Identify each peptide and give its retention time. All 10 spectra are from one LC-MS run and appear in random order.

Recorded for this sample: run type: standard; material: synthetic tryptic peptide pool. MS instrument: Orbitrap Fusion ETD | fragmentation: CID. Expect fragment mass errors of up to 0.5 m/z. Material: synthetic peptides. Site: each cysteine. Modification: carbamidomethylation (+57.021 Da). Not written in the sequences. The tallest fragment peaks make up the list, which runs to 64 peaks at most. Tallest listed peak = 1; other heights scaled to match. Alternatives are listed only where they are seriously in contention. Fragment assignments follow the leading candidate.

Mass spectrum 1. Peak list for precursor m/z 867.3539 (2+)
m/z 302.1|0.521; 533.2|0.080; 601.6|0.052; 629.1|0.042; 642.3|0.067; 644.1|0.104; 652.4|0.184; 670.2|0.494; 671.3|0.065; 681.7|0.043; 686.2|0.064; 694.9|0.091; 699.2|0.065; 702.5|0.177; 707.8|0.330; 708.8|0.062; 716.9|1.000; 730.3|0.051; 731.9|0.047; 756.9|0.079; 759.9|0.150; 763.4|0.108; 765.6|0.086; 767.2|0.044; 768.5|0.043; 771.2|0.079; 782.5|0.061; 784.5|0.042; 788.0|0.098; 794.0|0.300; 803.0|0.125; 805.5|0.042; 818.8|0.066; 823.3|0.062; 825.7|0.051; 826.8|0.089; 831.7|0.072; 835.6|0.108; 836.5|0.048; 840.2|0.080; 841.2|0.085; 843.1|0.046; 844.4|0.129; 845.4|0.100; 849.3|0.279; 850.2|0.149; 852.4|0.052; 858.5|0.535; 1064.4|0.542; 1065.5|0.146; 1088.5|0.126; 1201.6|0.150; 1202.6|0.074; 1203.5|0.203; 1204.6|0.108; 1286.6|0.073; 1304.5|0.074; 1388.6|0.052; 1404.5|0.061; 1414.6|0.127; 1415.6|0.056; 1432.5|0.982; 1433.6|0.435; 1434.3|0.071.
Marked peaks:
m/z 302.1: y3 +PGE
m/z 1064.4: y10
m/z 1201.6: y11 +H
m/z 702.5: y13^2+ +SD
m/z 759.9: y14^2+ +D
m/z 533.2: b5
m/z 670.2: b6 +H
m/z 767.2: b7 +P
m/z 1088.5: b10 +PSH
m/z 1203.5: b11 +D
m/z 1304.5: b12 +T
m/z 1432.5: b13 +Q
m/z 716.9: b13^2+
m/z 794.0: b15^2+ +PG
m/z 852.4: y8-H2O
m/z 1286.6: b12-H2O
m/z 1414.6: b13-H2O
m/z 642.3: a6
m/z 1404.5: a13
m/z 858.5: parent-H2O^2+
m/z 671.3: b6 M+1
m/z 1065.5: y10 M+1
m/z 1202.6: y11 M+1
m/z 1204.6: b11 M+1
m/z 1433.6: b13 M+1
Peptide: SQDSDHPPSHDTQPGE (prob. 99%)
tR = 10.3 min

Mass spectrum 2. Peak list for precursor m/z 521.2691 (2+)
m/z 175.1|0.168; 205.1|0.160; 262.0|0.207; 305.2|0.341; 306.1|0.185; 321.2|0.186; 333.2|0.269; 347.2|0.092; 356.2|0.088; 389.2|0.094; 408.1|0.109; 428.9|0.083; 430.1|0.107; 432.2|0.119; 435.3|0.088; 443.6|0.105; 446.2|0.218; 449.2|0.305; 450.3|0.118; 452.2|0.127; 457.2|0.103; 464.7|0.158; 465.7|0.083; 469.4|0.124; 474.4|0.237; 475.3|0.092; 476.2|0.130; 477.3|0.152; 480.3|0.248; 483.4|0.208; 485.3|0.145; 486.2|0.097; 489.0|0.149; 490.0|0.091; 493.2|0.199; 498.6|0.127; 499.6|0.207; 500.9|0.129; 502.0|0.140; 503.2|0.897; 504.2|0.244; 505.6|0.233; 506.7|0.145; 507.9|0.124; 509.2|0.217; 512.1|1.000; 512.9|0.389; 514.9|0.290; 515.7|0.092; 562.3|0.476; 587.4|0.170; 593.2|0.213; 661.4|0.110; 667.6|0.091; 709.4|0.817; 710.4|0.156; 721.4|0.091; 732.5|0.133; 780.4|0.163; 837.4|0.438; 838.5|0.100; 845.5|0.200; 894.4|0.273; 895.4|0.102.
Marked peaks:
m/z 321.2: y3 +SSK
m/z 449.2: y4 +Q
m/z 562.3: y5 +I
m/z 709.4: y6 +F
m/z 780.4: y7 +A
m/z 837.4: y8 +G
m/z 894.4: y9 +G
m/z 205.1: b2 +FG
m/z 262.0: b3 +G
m/z 333.2: b4 +A
m/z 480.3: b5 +F
m/z 593.2: b6 +I
m/z 721.4: b7 +Q
m/z 432.2: y4-NH3
m/z 305.2: a4
m/z 512.1: parent-H2O^2+
m/z 450.3: y4 M+1
m/z 710.4: y6 M+1
m/z 838.5: y8 M+1
Peptide: FGGAFIQSSK (prob. 90%)
tR = 28.9 min

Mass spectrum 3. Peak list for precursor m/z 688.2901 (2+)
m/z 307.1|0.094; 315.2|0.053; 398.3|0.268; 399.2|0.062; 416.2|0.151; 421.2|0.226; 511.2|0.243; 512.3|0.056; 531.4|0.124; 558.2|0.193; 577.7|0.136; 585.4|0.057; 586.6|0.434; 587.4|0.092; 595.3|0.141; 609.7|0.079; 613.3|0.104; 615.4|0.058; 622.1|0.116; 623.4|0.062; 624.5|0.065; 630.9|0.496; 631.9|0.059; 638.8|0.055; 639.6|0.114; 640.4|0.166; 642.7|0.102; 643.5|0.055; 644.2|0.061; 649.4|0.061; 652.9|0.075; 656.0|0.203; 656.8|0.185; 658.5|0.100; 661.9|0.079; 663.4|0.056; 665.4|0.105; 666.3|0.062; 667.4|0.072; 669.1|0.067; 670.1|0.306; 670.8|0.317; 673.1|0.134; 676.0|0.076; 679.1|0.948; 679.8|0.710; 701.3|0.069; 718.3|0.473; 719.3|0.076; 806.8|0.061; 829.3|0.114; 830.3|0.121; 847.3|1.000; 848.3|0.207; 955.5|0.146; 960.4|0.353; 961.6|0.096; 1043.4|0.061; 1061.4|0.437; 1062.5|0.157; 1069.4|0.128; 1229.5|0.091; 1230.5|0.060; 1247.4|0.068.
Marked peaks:
m/z 307.1: y2 +CK
m/z 421.2: y3 +N
m/z 558.2: y4 +H
m/z 718.3: y5 +C
m/z 847.3: y6 +E
m/z 960.4: y7 +I
m/z 1061.4: y8 +T
m/z 531.4: y8^2+
m/z 595.3: y9^2+ +Q
m/z 630.9: y10^2+ +A
m/z 315.2: b3 +DAQ
m/z 416.2: b4 +T
m/z 955.5: b8
m/z 1069.4: b9 +N
m/z 1229.5: b10 +C
m/z 701.3: y5-NH3
m/z 829.3: y6-H2O
m/z 830.3: y6-NH3
m/z 1043.4: y8-H2O
m/z 398.3: b4-H2O
m/z 511.2: b5-H2O
m/z 640.4: b6-H2O
m/z 679.1: parent-H2O^2+
m/z 719.3: y5 M+1
m/z 848.3: y6 M+1
m/z 961.6: y7 M+1
m/z 1062.5: y8 M+1
m/z 1230.5: b10 M+1
Peptide: DAQTIECHNCK (prob. 99%)
tR = 10.8 min

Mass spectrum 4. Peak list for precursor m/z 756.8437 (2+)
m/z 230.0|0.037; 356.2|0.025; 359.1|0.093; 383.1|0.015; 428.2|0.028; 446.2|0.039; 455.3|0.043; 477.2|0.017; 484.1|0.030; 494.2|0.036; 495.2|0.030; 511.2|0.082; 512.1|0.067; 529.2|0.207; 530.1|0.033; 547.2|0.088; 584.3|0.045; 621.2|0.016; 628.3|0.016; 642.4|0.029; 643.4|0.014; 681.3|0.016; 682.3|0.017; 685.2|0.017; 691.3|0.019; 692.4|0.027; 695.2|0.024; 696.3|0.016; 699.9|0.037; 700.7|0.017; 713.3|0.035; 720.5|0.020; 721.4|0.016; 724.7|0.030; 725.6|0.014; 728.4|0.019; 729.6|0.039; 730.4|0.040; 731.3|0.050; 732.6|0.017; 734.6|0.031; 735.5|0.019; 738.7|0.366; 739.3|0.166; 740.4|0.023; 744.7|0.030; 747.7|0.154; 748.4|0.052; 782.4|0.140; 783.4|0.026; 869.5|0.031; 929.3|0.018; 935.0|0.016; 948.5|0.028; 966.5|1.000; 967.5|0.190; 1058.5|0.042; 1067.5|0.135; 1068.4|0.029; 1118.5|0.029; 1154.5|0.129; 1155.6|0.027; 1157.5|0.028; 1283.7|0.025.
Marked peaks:
m/z 356.2: y3 +HSL
m/z 455.3: y4 +V
m/z 584.3: y5 +E
m/z 782.4: y7 +PT
m/z 869.5: y8 +S
m/z 966.5: y9 +P
m/z 1067.5: y10 +T
m/z 1154.5: y11 +S
m/z 1283.7: y12 +E
m/z 642.4: y12^2+
m/z 699.9: y13^2+ +D
m/z 230.0: b2 +ND
m/z 359.1: b3 +E
m/z 446.2: b4 +S
m/z 547.2: b5 +T
m/z 731.3: b7 +PS
m/z 1058.5: b10 +PTE
m/z 1157.5: b11 +V
m/z 948.5: y9-H2O
m/z 428.2: b4-H2O
m/z 529.2: b5-H2O
m/z 713.3: b7-H2O
m/z 747.7: parent-H2O^2+
m/z 783.4: y7 M+1
m/z 967.5: y9 M+1
m/z 1068.4: y10 M+1
m/z 1155.6: y11 M+1
Peptide: NDESTPSPTEVHSL (prob. 99%)
tR = 28.1 min

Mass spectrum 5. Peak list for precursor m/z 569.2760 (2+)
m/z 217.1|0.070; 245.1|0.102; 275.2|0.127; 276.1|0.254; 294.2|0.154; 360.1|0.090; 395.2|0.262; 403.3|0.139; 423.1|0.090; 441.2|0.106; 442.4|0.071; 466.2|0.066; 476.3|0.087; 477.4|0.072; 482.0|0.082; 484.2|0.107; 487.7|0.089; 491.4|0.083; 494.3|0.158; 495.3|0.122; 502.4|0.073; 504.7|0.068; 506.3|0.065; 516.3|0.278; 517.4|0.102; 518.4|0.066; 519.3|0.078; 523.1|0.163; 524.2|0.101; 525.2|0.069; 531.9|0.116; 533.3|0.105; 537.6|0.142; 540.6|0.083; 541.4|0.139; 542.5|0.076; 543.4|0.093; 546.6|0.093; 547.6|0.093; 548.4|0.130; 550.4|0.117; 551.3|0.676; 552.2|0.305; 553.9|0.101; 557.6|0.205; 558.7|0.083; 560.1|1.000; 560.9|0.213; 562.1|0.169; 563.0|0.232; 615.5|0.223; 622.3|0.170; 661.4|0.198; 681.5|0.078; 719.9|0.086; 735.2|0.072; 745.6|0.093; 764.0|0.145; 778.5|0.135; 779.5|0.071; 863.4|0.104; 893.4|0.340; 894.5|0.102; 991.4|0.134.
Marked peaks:
m/z 275.2: y3 +GAK
m/z 403.3: y4 +Q
m/z 516.3: y5 +L
m/z 615.5: y6 +V
m/z 778.5: y7 +Y
m/z 893.4: y8 +D
m/z 245.1: b2 +DE
m/z 360.1: b3 +D
m/z 523.1: b4 +Y
m/z 622.3: b5 +V
m/z 735.2: b6 +L
m/z 863.4: b7 +Q
m/z 991.4: b9 +GA
m/z 217.1: a2
m/z 560.1: parent-H2O^2+
m/z 517.4: y5 M+1
m/z 779.5: y7 M+1
m/z 894.5: y8 M+1
Peptide: DEDYVLQGAK (prob. 99%)
tR = 26.1 min

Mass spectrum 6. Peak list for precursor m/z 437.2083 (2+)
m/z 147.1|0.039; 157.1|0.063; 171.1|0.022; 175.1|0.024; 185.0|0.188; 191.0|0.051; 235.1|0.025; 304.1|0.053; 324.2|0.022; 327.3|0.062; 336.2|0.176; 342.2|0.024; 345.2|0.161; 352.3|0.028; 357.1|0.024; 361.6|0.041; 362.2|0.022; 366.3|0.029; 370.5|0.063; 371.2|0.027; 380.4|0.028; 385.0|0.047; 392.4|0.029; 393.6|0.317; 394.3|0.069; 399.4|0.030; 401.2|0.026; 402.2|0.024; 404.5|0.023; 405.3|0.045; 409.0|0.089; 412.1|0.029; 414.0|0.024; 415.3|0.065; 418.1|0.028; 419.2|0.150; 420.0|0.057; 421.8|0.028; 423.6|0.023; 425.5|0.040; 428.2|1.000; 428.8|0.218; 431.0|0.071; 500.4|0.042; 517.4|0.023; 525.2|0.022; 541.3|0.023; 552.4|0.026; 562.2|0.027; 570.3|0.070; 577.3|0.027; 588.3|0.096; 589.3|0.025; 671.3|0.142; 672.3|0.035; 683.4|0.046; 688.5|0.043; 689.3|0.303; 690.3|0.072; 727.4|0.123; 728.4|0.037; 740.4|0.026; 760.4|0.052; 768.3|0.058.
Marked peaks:
m/z 191.0: y2 +GD
m/z 304.1: y3 +L
m/z 588.3: y5 +FH
m/z 689.3: y6 +T
m/z 345.2: y6^2+
m/z 393.6: y7^2+ +P
m/z 185.0: b2 +SP
m/z 683.4: b6
m/z 740.4: b7 +G
m/z 671.3: y6-H2O
m/z 336.2: y6-H2O^2+
m/z 157.1: a2
m/z 428.2: parent-H2O^2+
m/z 589.3: y5 M+1
m/z 672.3: y6-H2O M+1
m/z 690.3: y6 M+1
Peptide: SPTFHLGD (prob. 99%)
tR = 30.6 min

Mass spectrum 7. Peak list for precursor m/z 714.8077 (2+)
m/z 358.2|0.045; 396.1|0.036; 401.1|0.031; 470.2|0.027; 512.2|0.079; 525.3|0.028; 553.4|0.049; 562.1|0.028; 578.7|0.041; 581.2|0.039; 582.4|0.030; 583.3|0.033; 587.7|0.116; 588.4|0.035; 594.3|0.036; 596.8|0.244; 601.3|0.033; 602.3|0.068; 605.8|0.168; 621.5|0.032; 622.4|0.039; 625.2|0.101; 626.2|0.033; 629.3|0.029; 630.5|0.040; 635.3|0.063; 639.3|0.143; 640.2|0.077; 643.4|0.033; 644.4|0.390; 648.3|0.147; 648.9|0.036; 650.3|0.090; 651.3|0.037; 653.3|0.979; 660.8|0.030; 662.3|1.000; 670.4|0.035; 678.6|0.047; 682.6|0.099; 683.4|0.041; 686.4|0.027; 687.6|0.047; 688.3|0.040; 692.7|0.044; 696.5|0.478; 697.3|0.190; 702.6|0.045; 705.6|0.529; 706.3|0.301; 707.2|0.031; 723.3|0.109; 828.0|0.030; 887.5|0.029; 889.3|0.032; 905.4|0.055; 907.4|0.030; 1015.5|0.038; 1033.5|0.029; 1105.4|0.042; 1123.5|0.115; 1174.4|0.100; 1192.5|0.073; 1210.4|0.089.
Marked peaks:
m/z 706.3: y7
m/z 1033.5: y10 +PTE
m/z 650.3: y12^2+ +EH
m/z 396.1: b3 +EEH
m/z 594.3: b5 +PT
m/z 723.3: b6 +E
m/z 907.4: b8 +PS
m/z 1123.5: b10 +SE
m/z 1210.4: b11 +S
m/z 605.8: b11^2+
m/z 662.3: b12^2+ +L
m/z 688.3: y7-H2O
m/z 1015.5: y10-H2O
m/z 889.3: b8-H2O
m/z 1105.4: b10-H2O
m/z 1192.5: b11-H2O
m/z 596.8: b11-H2O^2+
m/z 705.6: parent-H2O^2+
m/z 707.2: y7 M+1
Peptide: EEHPTEPSSESLS (prob. 99%)
tR = 19.4 min

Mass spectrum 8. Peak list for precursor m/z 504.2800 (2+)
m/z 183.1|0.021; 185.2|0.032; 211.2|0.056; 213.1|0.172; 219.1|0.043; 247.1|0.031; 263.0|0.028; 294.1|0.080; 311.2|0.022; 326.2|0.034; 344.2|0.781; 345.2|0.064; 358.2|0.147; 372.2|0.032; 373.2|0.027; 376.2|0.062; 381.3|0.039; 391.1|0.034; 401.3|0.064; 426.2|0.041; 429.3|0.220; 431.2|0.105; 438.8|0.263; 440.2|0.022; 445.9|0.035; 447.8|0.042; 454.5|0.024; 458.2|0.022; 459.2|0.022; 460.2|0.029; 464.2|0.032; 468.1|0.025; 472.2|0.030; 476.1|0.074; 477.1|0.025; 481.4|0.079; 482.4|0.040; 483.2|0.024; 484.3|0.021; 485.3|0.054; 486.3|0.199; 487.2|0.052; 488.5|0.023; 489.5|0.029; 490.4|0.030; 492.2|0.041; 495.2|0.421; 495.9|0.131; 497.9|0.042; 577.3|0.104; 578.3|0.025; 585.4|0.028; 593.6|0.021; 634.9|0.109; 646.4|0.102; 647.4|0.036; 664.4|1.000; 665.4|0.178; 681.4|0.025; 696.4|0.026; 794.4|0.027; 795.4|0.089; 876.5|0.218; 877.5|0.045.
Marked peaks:
m/z 247.1: y2 +DL
m/z 344.2: y3 +P
m/z 431.2: y4 +S
m/z 681.4: y6 +HL
m/z 795.4: y7 +N
m/z 213.1: b2 +VL
m/z 464.2: b4 +NH
m/z 577.3: b5 +L
m/z 664.4: b6 +S
m/z 876.5: b8 +PD
m/z 438.8: b8^2+
m/z 326.2: y3-H2O
m/z 646.4: b6-H2O
m/z 185.2: a2
m/z 495.2: parent-H2O^2+
m/z 578.3: b5 M+1
m/z 665.4: b6 M+1
m/z 877.5: b8 M+1
Peptide: VLNHLSPDL (prob. 99%)
tR = 33.8 min

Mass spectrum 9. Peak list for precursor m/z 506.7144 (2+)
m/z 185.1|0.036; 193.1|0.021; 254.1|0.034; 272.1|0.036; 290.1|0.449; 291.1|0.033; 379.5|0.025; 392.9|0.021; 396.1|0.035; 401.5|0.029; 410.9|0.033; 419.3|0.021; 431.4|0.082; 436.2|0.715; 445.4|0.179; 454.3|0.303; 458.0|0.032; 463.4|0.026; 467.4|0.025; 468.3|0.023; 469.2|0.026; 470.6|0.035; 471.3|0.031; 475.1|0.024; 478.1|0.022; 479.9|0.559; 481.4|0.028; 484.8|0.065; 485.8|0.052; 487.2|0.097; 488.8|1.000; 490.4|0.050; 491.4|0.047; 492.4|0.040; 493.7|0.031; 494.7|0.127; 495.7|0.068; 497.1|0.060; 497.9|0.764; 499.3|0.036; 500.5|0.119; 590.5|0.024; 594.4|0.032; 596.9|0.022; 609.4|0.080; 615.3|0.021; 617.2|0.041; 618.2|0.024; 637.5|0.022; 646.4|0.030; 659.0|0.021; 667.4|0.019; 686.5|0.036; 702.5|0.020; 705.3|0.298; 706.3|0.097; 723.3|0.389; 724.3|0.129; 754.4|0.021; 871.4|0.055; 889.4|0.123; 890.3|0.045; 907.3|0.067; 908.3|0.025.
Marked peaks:
m/z 193.1: y2 +SS
m/z 290.1: y3 +P
m/z 419.3: y4 +E
m/z 617.2: y6 +PT
m/z 754.4: y7 +H
m/z 396.1: b3 +EEH
m/z 594.4: b5 +PT
m/z 723.3: b6 +E
m/z 907.3: b8 +PS
m/z 454.3: b8^2+
m/z 272.1: y3-H2O
m/z 705.3: b6-H2O
m/z 889.4: b8-H2O
m/z 445.4: b8-H2O^2+
m/z 497.9: parent-H2O^2+
m/z 706.3: b6-H2O M+1
m/z 724.3: b6 M+1
m/z 890.3: b8-H2O M+1
m/z 908.3: b8 M+1
Peptide: EEHPTEPSS (prob. 99%)
tR = 10.5 min

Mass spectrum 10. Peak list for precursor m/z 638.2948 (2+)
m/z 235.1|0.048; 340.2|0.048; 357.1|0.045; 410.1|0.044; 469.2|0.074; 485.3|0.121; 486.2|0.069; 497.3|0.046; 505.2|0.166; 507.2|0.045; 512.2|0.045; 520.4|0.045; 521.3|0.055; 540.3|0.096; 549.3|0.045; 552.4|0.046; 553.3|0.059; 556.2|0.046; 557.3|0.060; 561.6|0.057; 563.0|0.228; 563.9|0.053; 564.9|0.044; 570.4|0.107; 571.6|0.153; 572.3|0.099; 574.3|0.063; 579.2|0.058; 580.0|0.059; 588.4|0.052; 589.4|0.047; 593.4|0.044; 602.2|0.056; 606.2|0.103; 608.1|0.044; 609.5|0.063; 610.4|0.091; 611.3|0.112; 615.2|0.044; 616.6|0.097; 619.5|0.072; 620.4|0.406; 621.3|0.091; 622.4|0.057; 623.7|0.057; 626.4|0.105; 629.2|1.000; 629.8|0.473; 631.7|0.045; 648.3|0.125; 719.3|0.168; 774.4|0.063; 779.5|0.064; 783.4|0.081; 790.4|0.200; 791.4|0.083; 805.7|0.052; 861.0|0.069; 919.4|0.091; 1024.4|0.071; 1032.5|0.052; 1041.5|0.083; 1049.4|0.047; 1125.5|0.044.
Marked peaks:
m/z 235.1: y2 +TD
m/z 485.3: y4 +HI
m/z 648.3: y5 +Y
m/z 719.3: y6 +A
m/z 790.4: y7 +A
m/z 919.4: y8 +E
m/z 1032.5: y9 +L
m/z 574.3: y10^2+ +D
m/z 357.1: b3 +QDL
m/z 486.2: b4 +E
m/z 557.3: b5 +A
m/z 791.4: b7 +AY
m/z 1041.5: b9 +HI
m/z 340.2: b3-NH3
m/z 469.2: b4-NH3
m/z 540.3: b5-NH3
m/z 610.4: b6-H2O
m/z 611.3: b6-NH3
m/z 774.4: b7-NH3
m/z 1024.4: b9-NH3
m/z 1125.5: b10-NH3
m/z 629.2: parent-H2O^2+
Peptide: QDLEAAYHITD (prob. 99%)
tR = 31.4 min